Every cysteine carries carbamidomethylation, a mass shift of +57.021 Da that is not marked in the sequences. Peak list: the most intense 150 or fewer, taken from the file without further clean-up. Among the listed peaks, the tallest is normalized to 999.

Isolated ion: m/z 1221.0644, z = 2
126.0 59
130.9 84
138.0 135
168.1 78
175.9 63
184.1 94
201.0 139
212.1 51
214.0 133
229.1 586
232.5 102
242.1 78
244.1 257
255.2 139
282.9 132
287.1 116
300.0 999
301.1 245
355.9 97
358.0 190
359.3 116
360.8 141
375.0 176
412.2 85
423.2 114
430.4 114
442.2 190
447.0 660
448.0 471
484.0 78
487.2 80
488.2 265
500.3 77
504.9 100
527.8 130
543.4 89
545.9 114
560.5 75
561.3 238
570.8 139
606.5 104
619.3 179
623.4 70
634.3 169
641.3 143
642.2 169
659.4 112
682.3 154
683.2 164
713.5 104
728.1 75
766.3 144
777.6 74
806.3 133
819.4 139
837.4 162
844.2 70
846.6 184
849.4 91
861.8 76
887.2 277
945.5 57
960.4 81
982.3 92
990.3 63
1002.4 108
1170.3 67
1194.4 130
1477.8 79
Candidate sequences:
1. NNAFIVASFENEDENKDEISR (prob. 0.99)
Modified residues: none | Molecular formula: C103H157N29O40 | Calculated mass: 2440.1143 Da | Precursor error: -0.0 ppm | Observed mass: 2440.114 Da
Assignments: [(375.0, "y3 +ISR"), (619.3, "y5 +DE"), (990.3, "y8 +ENK"), (229.1, "b2 +NN"), (300.0, "b3 +A"), (447.0, "b4 +F"), (659.4, "b6 +IV"), (244.1, "y2-18"), (487.2, "y4-17"), (844.2, "y7-17"), (212.1, "b2-17"), (282.9, "b3-17"), (641.3, "b6-18"), (642.2, "b6-17"), (201.0, "a2")]

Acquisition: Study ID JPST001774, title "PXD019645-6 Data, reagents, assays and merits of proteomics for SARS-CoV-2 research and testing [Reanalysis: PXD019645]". The data also support Vero E6 genome annotation and spectral libraries for DIA and PRM assays of viral proteins. Protein digestion was performed with trypsin. The mass spectrometer was Orbitrap Fusion Lumos. The fragment scans are low resolution (about ±0.5 m/z).